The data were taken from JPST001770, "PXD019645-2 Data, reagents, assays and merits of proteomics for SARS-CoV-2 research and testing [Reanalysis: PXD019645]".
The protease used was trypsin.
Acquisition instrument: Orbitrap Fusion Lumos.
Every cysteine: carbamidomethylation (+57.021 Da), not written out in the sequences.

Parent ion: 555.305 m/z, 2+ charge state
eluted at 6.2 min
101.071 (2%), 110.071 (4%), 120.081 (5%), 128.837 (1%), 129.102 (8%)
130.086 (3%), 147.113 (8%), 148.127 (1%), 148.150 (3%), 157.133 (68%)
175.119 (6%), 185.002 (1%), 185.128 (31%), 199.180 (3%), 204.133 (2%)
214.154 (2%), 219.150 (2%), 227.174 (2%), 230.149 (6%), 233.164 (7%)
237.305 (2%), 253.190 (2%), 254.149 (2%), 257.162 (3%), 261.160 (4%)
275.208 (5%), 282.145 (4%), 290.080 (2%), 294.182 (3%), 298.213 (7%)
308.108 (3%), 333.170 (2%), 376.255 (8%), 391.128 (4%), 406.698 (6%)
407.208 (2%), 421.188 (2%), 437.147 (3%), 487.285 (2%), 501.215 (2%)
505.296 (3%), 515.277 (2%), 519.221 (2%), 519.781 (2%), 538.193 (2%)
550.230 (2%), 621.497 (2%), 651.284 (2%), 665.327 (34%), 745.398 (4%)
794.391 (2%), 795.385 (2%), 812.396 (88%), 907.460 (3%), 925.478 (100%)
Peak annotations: y1 +K 147.113 | y2 +K 275.208 | y3 +T 376.255 | y4 +E 505.296 | y5 +C 665.327 | y5++ 333.170 | y6 +F 812.396 | y6++ 406.698 | y7 +I 925.478 | y8++ +I 519.781 | b2 +AI 185.128 | b3 +I 298.213 | y1-H2O 129.102 | y1-NH3 130.086 | y4-H2O 487.285 | y6-H2O 794.391 | y7-H2O 907.460 | a2 157.133 | internal II-CO 199.180 | internal II 227.174 | internal TK 230.149 | internal IF-CO 233.164 | internal IF 261.160 | internal CE 290.080 | internal FC 308.108 | internal CET 391.128 | internal IFC 421.188 | internal FCE 437.147 | internal CETK 519.221 | internal FCET 538.193 | internal IFCE 550.230 | imm F 120.081
Candidates:
* AIIFCETKK - almost certain, 99%
Formula: C50H84N12O14S
Theoretical neutral mass: 1108.5951 Da
Share of listed intensity explained: 88%
Order not shown by the fragments: none